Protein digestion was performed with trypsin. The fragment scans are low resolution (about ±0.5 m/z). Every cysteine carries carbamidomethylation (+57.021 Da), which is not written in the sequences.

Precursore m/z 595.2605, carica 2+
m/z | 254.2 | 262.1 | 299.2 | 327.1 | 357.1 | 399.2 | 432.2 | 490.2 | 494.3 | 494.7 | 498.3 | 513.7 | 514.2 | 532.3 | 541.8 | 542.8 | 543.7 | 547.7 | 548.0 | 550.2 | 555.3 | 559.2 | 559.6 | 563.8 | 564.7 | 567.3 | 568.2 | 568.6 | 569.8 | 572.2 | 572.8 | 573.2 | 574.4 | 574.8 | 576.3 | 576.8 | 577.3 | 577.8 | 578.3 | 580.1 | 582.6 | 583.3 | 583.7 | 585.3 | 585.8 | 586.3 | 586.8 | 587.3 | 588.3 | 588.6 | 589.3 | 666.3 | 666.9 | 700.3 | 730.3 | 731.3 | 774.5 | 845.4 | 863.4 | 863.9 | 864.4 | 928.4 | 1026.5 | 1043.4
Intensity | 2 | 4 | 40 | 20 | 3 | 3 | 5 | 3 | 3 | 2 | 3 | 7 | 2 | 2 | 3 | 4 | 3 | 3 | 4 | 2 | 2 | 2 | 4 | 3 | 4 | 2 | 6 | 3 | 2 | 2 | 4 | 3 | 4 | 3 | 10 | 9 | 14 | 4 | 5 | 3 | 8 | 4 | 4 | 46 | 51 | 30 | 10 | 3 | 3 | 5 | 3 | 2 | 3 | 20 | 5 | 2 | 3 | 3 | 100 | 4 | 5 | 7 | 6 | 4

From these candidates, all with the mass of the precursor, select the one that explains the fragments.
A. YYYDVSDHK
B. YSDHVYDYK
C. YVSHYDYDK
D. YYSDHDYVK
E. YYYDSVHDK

Candidate E, YYYDSVHDK.

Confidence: firm, 99%
Ion assignments:
mz,ion
863.4,y7
585.8,p-H2O²⁺
585.3,y5
299.2,a2
700.3,y6
327.1,b2
577.3,a4
928.4,b7
1026.5,y8
1043.4,b8
262.1,y2
845.4,y7-H2O
399.2,y3
498.3,y4
490.2,b3
567.3,y5-H2O